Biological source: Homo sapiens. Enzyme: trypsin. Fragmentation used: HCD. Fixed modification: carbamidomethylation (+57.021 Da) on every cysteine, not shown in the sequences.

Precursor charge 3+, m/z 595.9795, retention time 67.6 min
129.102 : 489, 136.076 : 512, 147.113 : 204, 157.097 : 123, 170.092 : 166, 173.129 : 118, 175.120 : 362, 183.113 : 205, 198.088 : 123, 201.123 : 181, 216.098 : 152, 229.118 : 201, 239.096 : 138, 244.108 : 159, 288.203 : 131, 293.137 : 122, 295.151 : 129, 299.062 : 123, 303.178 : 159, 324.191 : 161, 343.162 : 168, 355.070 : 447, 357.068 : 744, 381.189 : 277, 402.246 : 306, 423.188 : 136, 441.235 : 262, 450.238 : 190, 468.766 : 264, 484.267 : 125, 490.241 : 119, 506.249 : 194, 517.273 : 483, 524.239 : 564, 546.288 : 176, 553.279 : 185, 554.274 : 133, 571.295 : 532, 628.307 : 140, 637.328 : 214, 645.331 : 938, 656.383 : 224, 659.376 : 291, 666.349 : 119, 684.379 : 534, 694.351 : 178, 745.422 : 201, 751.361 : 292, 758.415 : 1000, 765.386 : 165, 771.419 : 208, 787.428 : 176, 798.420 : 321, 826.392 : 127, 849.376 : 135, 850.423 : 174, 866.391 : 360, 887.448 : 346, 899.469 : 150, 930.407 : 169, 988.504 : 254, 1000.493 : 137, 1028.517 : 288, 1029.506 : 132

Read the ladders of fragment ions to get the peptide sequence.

Since the precursor at m/z 595.9795 has charge 3+, its neutral mass is 1784.917 Da.

y ladder, read from the C-terminal end, beginning with water plus a proton (19.018):
y1 175.120: +156.102 = R
y2 303.178: +128.058 = Q
y3 402.246: +99.068 = V
y4 517.273: +115.027 = D
y5 645.331: +128.058 = Q
y6 758.415: +113.084 = L/I
y8 988.504: +230.089 = a mass that would fit E + T, or M + V
Spacing between the final y ion and MH+: 797.42 = an open gap

The b ladder begins at 1.007 (a proton) and is read from the N-terminus:
b ion 484.267: +483.260 = an open gap
b ion 571.295: +87.028 = S
b ion 684.379: +113.084 = L/I
b ion 798.420: +114.041 = N
b ion 899.469: +101.049 = T
b ion 1028.517: +129.048 = E

Together the steps give <483.260>SLNTELQDVQR, with each open stretch written as its mass. Leu and Ile weigh the same, so both are written L.

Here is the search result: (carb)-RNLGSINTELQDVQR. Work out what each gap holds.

483.260: (carb)-RNLG, 483.255 by calculation
The whole peptide comes to 1784.913 Da, against 1784.917 measured.

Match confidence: firm, 99%
Ions assigned:
175.120 y1
303.178 y2
402.246 y3
517.273 y4
645.331 y5
758.415 y6
988.504 y8
484.267 b4
571.295 b5
684.379 b6
798.420 b7
899.469 b8
450.238 b8++
1028.517 b9
628.307 y5-NH3
553.279 b5-H2O
554.274 b5-NH3
441.235 b8-H2O++
506.249 b9-NH3++
656.383 a6
173.129 int(SI-CO)
183.113 int(SI-H2O)
198.088 int(NT-H2O)
201.123 int(SI)
216.098 int(NT)
343.162 int(QDV)